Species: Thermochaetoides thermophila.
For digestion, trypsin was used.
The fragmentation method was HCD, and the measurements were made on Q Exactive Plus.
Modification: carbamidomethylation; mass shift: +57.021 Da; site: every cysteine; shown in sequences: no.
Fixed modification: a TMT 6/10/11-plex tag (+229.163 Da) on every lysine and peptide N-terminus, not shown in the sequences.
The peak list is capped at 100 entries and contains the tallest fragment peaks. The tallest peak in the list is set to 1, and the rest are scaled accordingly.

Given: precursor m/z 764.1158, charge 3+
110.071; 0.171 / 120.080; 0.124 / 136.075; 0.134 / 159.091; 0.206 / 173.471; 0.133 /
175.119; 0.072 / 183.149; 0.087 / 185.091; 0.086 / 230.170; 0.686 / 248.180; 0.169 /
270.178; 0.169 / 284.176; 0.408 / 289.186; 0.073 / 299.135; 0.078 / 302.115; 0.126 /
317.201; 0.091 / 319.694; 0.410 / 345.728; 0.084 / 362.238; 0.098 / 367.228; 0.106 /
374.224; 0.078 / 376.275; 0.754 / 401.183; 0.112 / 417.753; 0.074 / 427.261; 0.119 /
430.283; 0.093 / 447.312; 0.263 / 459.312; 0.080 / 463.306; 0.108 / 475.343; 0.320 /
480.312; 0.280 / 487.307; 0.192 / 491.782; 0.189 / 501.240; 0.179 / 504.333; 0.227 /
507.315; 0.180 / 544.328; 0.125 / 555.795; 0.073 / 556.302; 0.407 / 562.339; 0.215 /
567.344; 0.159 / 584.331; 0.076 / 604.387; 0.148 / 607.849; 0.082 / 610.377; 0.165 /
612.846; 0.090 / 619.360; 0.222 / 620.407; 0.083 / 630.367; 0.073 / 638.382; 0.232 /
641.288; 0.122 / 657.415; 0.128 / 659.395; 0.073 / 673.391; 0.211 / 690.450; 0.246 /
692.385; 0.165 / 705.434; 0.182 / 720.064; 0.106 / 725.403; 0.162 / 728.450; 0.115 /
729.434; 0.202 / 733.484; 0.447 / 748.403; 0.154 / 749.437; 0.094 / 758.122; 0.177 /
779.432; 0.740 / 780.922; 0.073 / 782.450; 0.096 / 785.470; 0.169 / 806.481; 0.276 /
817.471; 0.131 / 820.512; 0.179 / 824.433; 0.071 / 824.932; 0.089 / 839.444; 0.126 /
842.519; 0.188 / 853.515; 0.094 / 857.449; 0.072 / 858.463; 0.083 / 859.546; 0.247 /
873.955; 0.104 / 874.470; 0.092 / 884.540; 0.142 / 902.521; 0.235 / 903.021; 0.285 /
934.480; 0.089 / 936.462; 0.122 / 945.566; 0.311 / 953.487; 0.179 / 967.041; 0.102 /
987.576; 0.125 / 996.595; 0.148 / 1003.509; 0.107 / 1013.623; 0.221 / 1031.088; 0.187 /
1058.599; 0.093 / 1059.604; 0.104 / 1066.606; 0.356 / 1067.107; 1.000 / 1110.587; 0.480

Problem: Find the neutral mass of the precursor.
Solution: The calculation (m/z − 1.00728) × 3 returns 2289.326 Da.

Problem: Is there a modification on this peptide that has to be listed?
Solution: No reportable modification.

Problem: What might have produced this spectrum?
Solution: {"SGIGIAGVGTFRPDLIMK": "99%"}

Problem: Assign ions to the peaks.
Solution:
- imm. F, 120.08
- cleaved tag, 230.17
- b1, 317.20
- b2, 374.22
- y1, 376.28
- a3, 459.31
- b3, 487.31
- y2, 507.32
- b4, 544.33
- y3, 620.41
- b5, 657.42
- b12 2+, 673.39
- b6, 728.45
- y4, 733.48
- precursor-H2O 3+, 758.12
- b14 2+, 779.43
- b7, 785.47
- y13 2+, 817.47
- b8, 884.54
- y15 2+, 902.52
- y15 2+ 13C, 903.02
- y6, 945.57
- y17 2+, 987.58